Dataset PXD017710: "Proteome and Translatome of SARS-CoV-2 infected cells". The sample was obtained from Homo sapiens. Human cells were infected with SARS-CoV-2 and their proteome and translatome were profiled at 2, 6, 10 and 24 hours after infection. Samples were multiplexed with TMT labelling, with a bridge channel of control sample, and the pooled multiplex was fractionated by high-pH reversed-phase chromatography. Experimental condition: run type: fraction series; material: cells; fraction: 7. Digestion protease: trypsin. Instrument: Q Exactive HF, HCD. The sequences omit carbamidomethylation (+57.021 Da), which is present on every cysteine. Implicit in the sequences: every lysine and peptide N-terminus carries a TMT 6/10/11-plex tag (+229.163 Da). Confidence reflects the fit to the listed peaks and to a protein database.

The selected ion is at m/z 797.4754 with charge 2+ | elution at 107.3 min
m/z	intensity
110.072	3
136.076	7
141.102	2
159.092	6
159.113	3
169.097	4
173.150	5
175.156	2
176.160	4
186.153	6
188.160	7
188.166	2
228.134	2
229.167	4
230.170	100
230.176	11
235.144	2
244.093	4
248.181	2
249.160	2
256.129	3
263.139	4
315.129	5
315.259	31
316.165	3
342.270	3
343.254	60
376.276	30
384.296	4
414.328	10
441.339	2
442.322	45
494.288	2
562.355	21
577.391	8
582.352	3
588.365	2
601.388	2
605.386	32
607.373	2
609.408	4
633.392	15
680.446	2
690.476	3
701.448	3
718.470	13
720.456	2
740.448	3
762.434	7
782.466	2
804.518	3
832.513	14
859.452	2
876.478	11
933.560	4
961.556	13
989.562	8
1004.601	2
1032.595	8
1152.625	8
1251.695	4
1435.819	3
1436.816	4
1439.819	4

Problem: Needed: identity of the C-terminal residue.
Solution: K = lysine.

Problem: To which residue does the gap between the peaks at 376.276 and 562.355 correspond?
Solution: Between the peaks lies a gap of 186.079, matching tryptophan (W), for which the residue mass is 186.079.

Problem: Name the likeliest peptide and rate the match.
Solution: LVYLNEAWK
How sure: 99%

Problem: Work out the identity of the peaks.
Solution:
- 376.276: y1
- 562.355: y2
- 633.392: y3
- 762.434: y4
- 876.478: y5
- 989.562: y6
- 1152.625: y7
- 1251.695: y8
- 343.254: b1
- 442.322: b2
- 605.386: b3
- 718.470: b4
- 832.513: b5
- 961.556: b6
- 1032.595: b7
- 859.452: y5-NH3
- 315.259: a1
- 414.328: a2
- 577.391: a3
- 690.476: a4
- 804.518: a5
- 933.560: a6
- 1004.601: a7
- 228.134: internal-LN
- 235.144: internal-VY-CO
- 244.093: internal-NE
- 263.139: internal-VY
- 315.129: internal-NEA
- 136.076: immonium Y
- 159.092: immonium W
- 230.170: cleaved tag

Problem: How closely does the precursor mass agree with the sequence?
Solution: Expected m/z 797.4739; deviation +1.9 ppm.